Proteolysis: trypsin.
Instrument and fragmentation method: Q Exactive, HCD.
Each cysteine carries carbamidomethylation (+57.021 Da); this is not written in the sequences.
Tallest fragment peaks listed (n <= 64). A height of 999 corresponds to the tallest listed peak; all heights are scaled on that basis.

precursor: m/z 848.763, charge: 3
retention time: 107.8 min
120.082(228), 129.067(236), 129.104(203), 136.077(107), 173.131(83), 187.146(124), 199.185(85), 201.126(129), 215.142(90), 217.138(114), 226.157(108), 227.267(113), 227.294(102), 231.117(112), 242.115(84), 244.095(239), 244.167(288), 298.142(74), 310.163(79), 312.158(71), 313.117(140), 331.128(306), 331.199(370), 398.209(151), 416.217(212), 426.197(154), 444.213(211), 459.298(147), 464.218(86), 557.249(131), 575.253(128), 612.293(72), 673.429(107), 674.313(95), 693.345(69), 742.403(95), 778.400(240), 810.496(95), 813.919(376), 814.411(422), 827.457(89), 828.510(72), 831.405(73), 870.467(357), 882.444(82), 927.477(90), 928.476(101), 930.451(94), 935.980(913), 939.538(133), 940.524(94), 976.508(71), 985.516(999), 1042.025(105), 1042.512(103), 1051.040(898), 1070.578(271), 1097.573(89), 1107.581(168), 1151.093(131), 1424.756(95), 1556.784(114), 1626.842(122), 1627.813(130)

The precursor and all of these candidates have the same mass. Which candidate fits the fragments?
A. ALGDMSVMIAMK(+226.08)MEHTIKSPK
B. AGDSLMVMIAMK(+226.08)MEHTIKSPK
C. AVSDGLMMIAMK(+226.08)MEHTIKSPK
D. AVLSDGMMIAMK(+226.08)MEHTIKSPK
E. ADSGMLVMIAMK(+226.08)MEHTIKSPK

B, AGDSLMVMIAMK(+226.08)MEHTIKSPK. Matches (b and y ions) = 16 for A, 23 for B, 14 for C, 14 for D and 18 for E.

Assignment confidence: 90%
Peak annotations:
b2: 129.07
y1-H2O: 129.10
int. SL-CO: 173.13
int. TI-CO: 187.15
int. SL: 201.13
int. TI: 215.14
y2-H2O: 226.16
int. MV: 231.12
b3: 244.10
y2: 244.17
b4-H2O: 313.12
b4: 331.13
y3: 331.20
a5: 416.22
b5-H2O: 426.20
b5: 444.21
y4: 459.30
b6-H2O: 557.25
b6: 575.25
y6: 673.43
b7: 674.31
y11++: 778.40
y7: 810.50
y12++: 813.92
y13++: 870.47
y14-NH3++: 927.48
y14++: 935.98
y8: 939.54
y15-H2O++: 976.51
y15++: 985.52
y16-H2O++: 1042.03
y16-NH3++: 1042.51
y16++: 1051.04
y9: 1070.58
y17++: 1107.58
y18++: 1151.09
y10: 1424.76
y12: 1626.84